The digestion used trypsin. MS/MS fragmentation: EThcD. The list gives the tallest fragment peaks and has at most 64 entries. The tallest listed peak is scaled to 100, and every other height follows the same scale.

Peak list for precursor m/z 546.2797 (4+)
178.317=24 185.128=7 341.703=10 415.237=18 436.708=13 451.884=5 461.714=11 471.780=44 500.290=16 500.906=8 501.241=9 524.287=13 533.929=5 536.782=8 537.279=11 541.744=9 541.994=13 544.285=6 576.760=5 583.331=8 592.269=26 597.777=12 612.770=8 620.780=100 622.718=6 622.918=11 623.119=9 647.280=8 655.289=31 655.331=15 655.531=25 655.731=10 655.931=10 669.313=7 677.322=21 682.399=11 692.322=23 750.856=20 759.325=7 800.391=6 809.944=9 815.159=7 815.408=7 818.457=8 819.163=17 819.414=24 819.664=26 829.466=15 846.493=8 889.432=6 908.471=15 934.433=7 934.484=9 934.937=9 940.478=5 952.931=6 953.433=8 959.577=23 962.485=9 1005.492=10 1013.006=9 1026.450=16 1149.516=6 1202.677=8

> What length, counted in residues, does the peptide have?
It has 18 residues.

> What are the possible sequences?
RNQAIVFLGWEPHPM(+15.99)NTR
Match confidence: 0.99

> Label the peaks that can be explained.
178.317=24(n/a) 185.128=7(internal AI) 341.703=10(b6++) 415.237=18(b7++) 436.708=13(n/a) 451.884=5(y11+++) 461.714=11(n/a) 471.780=44(b8++) 500.290=16(b9++) 500.906=8(y12+++) 501.241=9(y12+++ 13C) 524.287=13(n/a) 533.929=5(y13+++) 536.782=8(n/a) 537.279=11(n/a) 541.744=9(n/a) 541.994=13(n/a) 544.285=6(n/a) 576.760=5(n/a) 583.331=8(b5) 592.269=26(y9++) 597.777=12(n/a) 612.770=8(z10++) 620.780=100(y10++) 622.718=6(n/a) 622.918=11(n/a) 623.119=9(n/a) 647.280=8(n/a) 655.289=31(n/a) 655.331=15(n/a) 655.531=25(n/a) 655.731=10(n/a) 655.931=10(n/a) 669.313=7(z11++) 677.322=21(y11++) 682.399=11(b6) 692.322=23(n/a) 750.856=20(y12++) 759.325=7(n/a) 800.391=6(y13++) 809.944=9(n/a) 815.159=7(n/a) 815.408=7(n/a) 818.457=8(n/a) 819.163=17(n/a) 819.414=24(n/a) 819.664=26(n/a) 829.466=15(b7) 846.493=8(c7) 889.432=6(n/a) 908.471=15(n/a) 934.433=7(n/a) 934.484=9(n/a) 934.937=9(n/a) 940.478=5(n/a) 952.931=6(n/a) 953.433=8(n/a) 959.577=23(c8) 962.485=9(c16++) 1005.492=10(z17++) 1013.006=9(c17++) 1026.450=16(n/a) 1149.516=6(n/a) 1202.677=8(c10)

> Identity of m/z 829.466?
At m/z 829.466 the ion is b7, which denotes the first 7 residues (RNQAIVF), charge 1+.

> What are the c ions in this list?
c7, c8, c10, c16 and c17.

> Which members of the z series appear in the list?
z10, z11 and z17.

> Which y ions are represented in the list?
y9, y10, y11, y12 and y13.